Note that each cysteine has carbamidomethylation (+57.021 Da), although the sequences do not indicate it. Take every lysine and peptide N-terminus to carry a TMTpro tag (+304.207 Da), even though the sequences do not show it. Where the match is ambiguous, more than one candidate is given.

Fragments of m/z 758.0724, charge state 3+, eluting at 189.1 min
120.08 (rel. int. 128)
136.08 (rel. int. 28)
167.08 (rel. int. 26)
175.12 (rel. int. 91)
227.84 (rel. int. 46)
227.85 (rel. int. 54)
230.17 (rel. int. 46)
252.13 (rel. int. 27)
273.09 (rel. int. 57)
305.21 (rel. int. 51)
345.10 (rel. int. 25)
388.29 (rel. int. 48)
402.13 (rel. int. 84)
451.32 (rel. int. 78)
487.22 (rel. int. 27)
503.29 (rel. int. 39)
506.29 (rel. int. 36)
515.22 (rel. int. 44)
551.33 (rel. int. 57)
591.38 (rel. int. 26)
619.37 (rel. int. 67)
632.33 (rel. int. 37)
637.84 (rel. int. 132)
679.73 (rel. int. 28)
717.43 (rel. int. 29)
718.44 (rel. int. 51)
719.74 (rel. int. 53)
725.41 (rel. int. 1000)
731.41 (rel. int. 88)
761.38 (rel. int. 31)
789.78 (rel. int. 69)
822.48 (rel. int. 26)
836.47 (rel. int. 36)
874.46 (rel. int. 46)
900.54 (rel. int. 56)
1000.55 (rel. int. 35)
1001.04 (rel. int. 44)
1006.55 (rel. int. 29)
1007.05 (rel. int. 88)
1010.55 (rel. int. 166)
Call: SGGIVIS(ph)PFRLEELTNR
Chance of being right: 0.99
PTMs: phosphorylation on S7
Elemental formula: C91[13C]7H164N25[15N]2O32P
Monoisotopic mass: 2271.1949 Da
Mass error: +0.2 ppm
Protein: Coiled-coil domain-containing protein 6 (CCDC6, Q16204)
Position in protein: 46-62
Observed mass: 2271.195 Da
Stretches of unproven order: S1-G3, I6-S7, P8-R10, L14-N16
Fragment assignments:
175.12	y(1)
503.29	y(4)
632.33	y(5)
761.38	y(6)
874.46	y(7)
637.84	y(10)(2+)
506.29	b(3)
619.37	b(4)
718.44	b(5)
900.54	b(7)-98
836.47	b(13)-98(2+)
1000.55	b(16)-98(2+)
591.38	a(4)
725.41	p-98(3+)
120.08	immonium F
305.21	tag ion

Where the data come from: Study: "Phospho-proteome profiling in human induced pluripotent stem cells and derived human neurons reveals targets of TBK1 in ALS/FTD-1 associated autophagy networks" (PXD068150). Organism(s): Homo sapiens. Experimental condition: method: TMTpro 18-plex, Orbitrap HCD MS2. Digestion enzyme: trypsin. Fragmentation = HCD.